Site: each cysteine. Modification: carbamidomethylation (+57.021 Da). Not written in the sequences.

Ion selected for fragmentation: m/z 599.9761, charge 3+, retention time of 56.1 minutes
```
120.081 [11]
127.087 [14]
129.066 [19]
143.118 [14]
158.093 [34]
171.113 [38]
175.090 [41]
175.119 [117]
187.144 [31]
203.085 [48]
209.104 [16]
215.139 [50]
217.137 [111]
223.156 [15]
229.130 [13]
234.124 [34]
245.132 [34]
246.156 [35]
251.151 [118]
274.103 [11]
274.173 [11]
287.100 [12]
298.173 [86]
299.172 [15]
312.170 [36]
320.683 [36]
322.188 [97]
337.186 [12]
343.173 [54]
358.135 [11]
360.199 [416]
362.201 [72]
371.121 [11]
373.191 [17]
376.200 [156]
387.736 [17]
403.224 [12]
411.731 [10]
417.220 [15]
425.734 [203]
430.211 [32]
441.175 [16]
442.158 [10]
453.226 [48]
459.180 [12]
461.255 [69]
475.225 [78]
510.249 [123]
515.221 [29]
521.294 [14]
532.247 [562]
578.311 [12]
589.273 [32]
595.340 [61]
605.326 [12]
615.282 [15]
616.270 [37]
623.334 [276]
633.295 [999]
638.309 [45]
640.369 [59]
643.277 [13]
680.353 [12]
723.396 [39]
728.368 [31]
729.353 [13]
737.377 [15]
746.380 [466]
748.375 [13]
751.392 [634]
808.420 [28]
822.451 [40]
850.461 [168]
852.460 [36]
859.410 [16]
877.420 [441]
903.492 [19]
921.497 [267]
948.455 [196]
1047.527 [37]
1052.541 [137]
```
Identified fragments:
175.12 → y(1)
246.16 → y(2)
360.20 → y(3)
475.23 → y(4)
532.25 → y(5)
633.30 → y(6)
746.38 → y(7)
877.42 → y(8)
948.46 → y(9)
1047.53 → y(10)
251.15 → b(2)
322.19 → b(3)
453.23 → b(4)
510.25 → b(5)
623.33 → b(6)
312.17 → b(6)^2
751.39 → b(7)
376.20 → b(7)^2
850.46 → b(8)
425.73 → b(8)^2
921.50 → b(9)
461.26 → b(9)^2
1052.54 → b(10)
158.09 → y(1)-17
229.13 → y(2)-17
343.17 → y(3)-17
515.22 → y(5)-17
615.28 → y(6)-18
616.27 → y(6)-17
728.37 → y(7)-18
729.35 → y(7)-17
859.41 → y(8)-18
430.21 → y(8)-18^2
605.33 → b(6)-18
417.22 → b(8)-17^2
903.49 → b(9)-18
223.16 → a(2)
595.34 → a(6)
723.40 → a(7)
143.12 → int. GL-28
171.11 → int. GL
175.09 → int. AM-28
187.14 → int. IT-28
203.09 → int. AM
209.10 → int. HA
215.14 → int. IT
217.14 → int. MI-28
245.13 → int. MI
274.10 → int. TGD
287.10 → int. GDN
299.17 → int. GLQ
358.14 → int. GDNA
373.19 → int. AMGL
Best match: LHAMGLQVAMITGDNAR - 99%
PTMs: none
Share of listed intensity explained: 90%
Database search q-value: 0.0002
Species: Mycobacterium tuberculosis

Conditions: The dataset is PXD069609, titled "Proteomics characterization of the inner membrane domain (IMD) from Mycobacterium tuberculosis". The sample comes from Mycobacterium tuberculosis TBR27. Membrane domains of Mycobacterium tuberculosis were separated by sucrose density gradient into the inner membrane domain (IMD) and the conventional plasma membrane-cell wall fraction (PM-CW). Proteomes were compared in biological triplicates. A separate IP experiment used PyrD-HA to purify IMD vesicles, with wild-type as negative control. Membrane fractions pelleted, SDS-PAGE short run, in-gel trypsin digestion; nanoLC on C18 column, 150 min gradient, Q Exactive DDA, HCD. The sample: material: inner membrane domain fraction; medium: Middlebrook 7H9 with OADC. The proteins had been digested by trypsin. These spectra were measured on Q Exactive.